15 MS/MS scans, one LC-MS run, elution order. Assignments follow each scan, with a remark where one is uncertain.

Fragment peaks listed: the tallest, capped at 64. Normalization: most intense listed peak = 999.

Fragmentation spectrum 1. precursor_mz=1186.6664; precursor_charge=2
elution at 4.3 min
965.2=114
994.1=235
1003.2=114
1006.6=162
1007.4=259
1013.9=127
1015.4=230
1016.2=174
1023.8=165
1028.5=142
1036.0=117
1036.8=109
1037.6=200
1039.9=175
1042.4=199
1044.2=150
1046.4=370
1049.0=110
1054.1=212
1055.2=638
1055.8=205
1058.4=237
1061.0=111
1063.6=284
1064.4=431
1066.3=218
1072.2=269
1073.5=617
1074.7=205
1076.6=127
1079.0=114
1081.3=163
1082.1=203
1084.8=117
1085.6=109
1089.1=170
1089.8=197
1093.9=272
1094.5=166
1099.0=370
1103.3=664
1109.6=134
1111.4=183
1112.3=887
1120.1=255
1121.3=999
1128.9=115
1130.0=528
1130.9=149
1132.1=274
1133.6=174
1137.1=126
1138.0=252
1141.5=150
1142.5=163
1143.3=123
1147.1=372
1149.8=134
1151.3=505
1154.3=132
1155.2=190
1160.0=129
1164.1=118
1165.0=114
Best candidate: unknown
Observed mass: 2371.318 Da

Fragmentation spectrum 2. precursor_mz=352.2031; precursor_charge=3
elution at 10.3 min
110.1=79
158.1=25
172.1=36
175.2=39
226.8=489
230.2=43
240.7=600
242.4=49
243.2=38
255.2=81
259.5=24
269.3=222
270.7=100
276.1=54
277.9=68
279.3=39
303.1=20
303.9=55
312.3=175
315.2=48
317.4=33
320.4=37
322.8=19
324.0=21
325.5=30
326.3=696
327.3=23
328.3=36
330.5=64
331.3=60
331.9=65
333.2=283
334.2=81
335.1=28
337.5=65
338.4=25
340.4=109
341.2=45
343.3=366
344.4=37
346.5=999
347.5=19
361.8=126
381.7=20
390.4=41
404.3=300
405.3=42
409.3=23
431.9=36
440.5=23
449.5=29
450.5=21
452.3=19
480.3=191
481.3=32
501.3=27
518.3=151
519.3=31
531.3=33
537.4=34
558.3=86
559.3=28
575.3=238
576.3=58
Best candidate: not identified
Observed mass: 1053.587 Da

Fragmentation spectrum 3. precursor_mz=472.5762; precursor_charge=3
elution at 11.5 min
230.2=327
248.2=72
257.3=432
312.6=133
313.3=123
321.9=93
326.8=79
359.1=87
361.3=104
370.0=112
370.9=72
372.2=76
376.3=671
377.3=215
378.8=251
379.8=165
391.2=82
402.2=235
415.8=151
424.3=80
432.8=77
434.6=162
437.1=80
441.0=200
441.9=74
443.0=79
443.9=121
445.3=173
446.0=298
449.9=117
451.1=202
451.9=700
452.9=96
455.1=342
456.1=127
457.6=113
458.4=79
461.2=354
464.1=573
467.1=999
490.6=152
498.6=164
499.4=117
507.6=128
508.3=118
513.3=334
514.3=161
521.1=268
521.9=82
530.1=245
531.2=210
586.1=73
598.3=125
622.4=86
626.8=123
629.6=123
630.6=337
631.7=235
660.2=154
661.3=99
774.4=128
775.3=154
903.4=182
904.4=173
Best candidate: [+229.1629]-GDEENEHK[+229.1629] (confidence 0.90)
Modified residues: a TMT 6/10/11-plex tag on the N-terminus and a TMT 6/10/11-plex tag on K8
Observed mass: 1414.707 Da
Identified fragments: 451.9 = b6^2 | 376.3 = y1 | 257.3 = y2^2 | 513.3 = y2 | 378.8 = y4^2 or b5-18^2 | 402.2 = b2 | 377.3 = y1 isotope | 903.4 = b6 | 660.2 = b4 | 774.4 = b5 | 321.9 = y3^2 or b4-18^2

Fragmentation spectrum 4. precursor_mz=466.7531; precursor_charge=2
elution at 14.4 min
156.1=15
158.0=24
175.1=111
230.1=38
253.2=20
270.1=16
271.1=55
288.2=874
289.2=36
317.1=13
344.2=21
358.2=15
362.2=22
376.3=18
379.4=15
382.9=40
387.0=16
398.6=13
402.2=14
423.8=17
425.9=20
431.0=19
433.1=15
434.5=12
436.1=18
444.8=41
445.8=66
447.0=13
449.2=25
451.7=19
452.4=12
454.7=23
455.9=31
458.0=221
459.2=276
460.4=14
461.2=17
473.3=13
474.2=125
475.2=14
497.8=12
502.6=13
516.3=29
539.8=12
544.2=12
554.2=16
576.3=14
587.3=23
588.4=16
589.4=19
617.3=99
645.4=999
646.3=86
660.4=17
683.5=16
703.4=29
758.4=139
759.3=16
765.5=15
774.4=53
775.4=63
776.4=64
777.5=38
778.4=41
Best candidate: [+229.1629]-GDGGELR (confidence 0.75)
Observed mass: 931.492 Da
Identified fragments: 645.4 = b5 | 288.2 = y2 | 459.2 = b3 | 458.0 = p-18^2 | 758.4 = b6 | 474.2 = y4 | 175.1 = y1 | 617.3 = a5 | 646.3 = y6 | 271.1 = y2-17 | 516.3 = b4 | 158.0 = y1-17 | 759.3 = b6 isotope | 460.4 = b3 isotope | 475.2 = y4 isotope

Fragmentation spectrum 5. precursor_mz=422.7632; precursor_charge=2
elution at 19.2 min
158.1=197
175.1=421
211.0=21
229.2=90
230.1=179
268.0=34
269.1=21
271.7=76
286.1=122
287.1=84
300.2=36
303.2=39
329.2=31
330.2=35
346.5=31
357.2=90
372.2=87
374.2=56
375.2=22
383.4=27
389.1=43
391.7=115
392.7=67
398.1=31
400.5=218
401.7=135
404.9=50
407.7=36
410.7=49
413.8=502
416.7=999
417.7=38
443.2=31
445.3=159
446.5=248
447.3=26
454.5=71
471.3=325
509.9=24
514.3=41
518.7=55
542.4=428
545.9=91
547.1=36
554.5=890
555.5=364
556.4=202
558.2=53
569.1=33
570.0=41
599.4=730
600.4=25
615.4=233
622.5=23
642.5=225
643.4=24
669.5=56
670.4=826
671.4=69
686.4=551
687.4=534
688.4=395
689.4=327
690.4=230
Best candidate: [+229.1629]-GLAAGAR (confidence 0.95)
Modified residues: a TMT 6/10/11-plex tag on the N-terminus
Observed mass: 843.512 Da
Identified fragments: 670.4 = b6 | 599.4 = b5 | 413.8 = p-18^2 | 542.4 = b4 | 175.1 = y1 | 471.3 = b3 | 642.5 = a6 | 158.1 = y1-17 | 445.3 = y5 | 286.1 = y3-17 | 357.2 = y4-17 | 229.2 = y2-17 | 372.2 = a2 | 671.4 = b6 isotope | 374.2 = y4 | 514.3 = a4 | 303.2 = y3 | 600.4 = b5 isotope

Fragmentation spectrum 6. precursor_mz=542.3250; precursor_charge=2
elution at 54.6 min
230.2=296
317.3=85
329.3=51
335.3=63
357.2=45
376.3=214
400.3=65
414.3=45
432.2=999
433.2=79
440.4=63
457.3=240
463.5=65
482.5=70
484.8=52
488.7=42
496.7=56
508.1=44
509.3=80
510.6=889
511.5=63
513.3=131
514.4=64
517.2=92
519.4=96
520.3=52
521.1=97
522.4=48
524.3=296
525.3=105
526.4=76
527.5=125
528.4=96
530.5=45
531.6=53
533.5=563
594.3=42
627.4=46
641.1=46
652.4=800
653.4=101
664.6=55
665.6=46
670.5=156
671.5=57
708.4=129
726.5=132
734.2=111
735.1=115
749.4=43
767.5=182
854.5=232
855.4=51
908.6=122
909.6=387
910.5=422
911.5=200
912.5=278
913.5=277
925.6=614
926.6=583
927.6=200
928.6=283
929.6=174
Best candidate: unknown
Observed mass: 1082.635 Da

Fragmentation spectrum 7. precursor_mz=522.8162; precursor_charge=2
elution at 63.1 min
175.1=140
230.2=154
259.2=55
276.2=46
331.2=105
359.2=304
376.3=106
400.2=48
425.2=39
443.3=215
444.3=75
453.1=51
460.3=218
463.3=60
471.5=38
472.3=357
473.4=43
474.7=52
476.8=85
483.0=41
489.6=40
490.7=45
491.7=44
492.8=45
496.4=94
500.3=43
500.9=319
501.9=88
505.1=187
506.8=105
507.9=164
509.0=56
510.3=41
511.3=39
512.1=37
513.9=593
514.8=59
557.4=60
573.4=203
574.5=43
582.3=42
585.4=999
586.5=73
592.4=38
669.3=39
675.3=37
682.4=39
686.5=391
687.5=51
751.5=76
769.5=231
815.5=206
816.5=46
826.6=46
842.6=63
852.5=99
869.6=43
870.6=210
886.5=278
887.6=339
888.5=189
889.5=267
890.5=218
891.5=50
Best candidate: [+229.1629]-EILPSTR (confidence 0.85)
Modified residues: a TMT 6/10/11-plex tag on the N-terminus
Observed mass: 1043.618 Da
Identified fragments: 585.4 = b3 | 513.9 = p-18^2 | 686.5 = y6 | 472.3 = b2 | 359.2 = b1 | 769.5 = b5 | 460.3 = y4 | 443.3 = y4-17 | 870.6 = b6 | 573.4 = y5 | 175.1 = y1 | 331.2 = a1 | 852.5 = b6-18 | 751.5 = b5-18 | 586.5 = b3 isotope | 842.6 = a6 | 557.4 = a3 | 259.2 = y2-17 | 687.5 = y6 isotope | 276.2 = y2 | 473.4 = b2 isotope | 574.5 = y5 isotope | 682.4 = b4

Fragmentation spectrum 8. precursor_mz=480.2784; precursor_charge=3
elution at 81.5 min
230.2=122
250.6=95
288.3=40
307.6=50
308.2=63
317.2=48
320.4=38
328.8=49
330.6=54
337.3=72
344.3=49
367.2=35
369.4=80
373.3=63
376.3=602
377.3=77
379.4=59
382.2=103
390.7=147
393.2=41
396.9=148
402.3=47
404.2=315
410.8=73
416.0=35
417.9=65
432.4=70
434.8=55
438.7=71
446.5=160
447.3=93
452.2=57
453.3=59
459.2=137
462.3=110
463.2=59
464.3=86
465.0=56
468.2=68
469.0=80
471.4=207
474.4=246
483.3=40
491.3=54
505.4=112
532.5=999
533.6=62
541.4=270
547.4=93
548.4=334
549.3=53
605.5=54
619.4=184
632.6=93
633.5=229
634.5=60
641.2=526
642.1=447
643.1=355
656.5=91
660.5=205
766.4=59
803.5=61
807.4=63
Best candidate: none found
Observed mass: 1437.813 Da

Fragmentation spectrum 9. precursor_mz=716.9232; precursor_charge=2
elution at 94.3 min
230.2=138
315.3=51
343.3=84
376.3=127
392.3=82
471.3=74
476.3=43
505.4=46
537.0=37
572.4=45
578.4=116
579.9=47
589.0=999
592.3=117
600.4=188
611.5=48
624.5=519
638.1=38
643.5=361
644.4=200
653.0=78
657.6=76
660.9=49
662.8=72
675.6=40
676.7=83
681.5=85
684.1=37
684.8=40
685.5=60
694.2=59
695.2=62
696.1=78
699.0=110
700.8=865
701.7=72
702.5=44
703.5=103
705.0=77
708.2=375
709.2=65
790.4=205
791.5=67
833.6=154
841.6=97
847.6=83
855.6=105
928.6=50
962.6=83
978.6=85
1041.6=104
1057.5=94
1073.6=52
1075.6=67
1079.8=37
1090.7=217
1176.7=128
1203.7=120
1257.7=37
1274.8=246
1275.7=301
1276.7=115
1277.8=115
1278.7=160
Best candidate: [+229.1629]-IQELQSEK[+229.1629] (confidence 0.85)
Modified residues: a TMT 6/10/11-plex tag on the N-terminus and a TMT 6/10/11-plex tag on K8
Observed mass: 1431.832 Da
Identified fragments: 708.2 = p-18^2 | 1090.7 = y7 | 600.4 = b3 | 833.6 = y5 | 376.3 = y1 | 592.3 = y3 | 703.5 = y4-17 | 841.6 = b5 | 1057.5 = b7 | 343.3 = b1 | 962.6 = y6 | 471.3 = b2 | 685.5 = a4 | 1073.6 = y7-17 | 315.3 = a1 | 928.6 = b6 | 505.4 = y2 | 572.4 = a3 | 702.5 = y4-18

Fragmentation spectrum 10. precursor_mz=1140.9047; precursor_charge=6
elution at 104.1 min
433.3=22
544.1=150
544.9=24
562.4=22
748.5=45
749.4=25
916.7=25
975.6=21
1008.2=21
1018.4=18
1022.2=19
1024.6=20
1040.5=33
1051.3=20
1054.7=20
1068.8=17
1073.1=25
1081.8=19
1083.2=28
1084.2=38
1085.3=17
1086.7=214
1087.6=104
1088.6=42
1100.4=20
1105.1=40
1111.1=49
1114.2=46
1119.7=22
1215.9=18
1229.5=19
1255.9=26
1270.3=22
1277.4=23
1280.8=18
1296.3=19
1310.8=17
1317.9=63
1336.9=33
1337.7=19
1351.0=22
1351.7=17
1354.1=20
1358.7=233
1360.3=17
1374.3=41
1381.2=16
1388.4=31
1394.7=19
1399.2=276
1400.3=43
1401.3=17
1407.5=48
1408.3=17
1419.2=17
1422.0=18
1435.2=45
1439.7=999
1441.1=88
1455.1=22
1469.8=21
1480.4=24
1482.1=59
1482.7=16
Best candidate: no peptide assigned
Observed mass: 6839.385 Da

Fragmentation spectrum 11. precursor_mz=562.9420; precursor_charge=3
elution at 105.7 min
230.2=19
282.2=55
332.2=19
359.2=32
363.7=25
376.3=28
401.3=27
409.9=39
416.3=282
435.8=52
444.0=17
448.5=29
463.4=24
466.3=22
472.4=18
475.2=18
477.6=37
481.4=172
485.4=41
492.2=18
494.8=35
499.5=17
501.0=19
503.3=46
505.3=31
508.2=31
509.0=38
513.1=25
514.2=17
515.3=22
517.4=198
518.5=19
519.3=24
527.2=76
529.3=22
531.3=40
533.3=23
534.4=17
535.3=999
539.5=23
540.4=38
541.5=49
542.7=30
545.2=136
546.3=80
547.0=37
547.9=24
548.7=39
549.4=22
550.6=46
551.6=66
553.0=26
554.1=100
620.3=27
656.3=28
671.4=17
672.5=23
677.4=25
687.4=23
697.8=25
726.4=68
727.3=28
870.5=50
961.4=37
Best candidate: [+229.1629]-GVVSDNC[+57.0215]YPFSGR (confidence 0.80)
Observed mass: 1685.804 Da
Identified fragments: 481.4 = b7^2 | 545.2 = y5-18 | 554.1 = b8-18^2 | 726.4 = y6 | 485.4 = b3 | 961.4 = b7 | 727.3 = y6 isotope | 363.7 = y6^2 | 687.4 = b5 | 466.3 = y4

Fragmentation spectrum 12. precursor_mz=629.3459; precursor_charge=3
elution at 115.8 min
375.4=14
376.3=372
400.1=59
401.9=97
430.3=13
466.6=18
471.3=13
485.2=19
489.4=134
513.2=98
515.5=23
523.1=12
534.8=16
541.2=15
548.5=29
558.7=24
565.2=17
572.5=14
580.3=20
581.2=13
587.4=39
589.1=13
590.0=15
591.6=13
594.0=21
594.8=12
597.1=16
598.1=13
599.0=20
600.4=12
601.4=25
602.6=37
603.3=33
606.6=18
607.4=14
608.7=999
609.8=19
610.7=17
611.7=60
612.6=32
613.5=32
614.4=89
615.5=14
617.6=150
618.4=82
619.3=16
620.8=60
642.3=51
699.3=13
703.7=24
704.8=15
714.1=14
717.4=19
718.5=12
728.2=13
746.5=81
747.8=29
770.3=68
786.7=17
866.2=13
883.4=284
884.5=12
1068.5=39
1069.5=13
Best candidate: unassigned
Observed mass: 1885.016 Da

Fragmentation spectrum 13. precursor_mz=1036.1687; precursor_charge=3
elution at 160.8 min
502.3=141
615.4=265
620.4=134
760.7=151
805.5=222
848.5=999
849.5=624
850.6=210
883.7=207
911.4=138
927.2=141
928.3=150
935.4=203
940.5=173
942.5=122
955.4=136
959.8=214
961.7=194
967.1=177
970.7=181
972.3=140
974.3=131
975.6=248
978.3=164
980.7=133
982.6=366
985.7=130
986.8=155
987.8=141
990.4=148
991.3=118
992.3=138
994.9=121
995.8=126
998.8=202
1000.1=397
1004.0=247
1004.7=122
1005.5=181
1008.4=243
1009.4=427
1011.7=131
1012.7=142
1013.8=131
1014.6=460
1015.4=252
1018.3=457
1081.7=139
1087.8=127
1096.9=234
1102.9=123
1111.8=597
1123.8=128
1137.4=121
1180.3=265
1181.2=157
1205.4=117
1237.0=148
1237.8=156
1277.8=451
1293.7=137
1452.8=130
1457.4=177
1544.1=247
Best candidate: not identified
Observed mass: 3105.484 Da

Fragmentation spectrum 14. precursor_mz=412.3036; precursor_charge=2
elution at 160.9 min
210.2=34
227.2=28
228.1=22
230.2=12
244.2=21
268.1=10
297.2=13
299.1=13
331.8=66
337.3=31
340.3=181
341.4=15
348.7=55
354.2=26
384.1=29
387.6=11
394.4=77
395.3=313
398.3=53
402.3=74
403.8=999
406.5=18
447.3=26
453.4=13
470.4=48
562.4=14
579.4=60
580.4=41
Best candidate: unidentified
Observed mass: 822.593 Da

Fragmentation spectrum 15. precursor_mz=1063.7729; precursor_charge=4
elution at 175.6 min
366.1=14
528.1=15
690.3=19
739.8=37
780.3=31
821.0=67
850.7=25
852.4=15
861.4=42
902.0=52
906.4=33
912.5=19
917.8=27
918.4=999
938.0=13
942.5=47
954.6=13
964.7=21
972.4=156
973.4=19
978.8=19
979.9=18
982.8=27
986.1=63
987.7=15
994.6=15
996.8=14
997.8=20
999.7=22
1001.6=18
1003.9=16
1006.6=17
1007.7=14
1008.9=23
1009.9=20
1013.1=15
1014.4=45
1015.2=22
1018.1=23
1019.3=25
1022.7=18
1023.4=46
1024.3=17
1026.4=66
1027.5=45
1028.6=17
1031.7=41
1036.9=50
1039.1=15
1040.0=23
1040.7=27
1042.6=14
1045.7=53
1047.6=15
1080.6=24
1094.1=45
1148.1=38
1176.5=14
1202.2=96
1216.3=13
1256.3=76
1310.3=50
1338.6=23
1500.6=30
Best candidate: unidentified
Observed mass: 4251.062 Da

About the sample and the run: Derived from Mus musculus. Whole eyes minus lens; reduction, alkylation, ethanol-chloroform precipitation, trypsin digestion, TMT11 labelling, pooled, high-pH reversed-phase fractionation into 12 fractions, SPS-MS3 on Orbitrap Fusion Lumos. Peptides were generated by digestion with trypsin. Setup: Orbitrap Fusion Lumos, CID. Expect fragment mass errors of up to 0.5 m/z.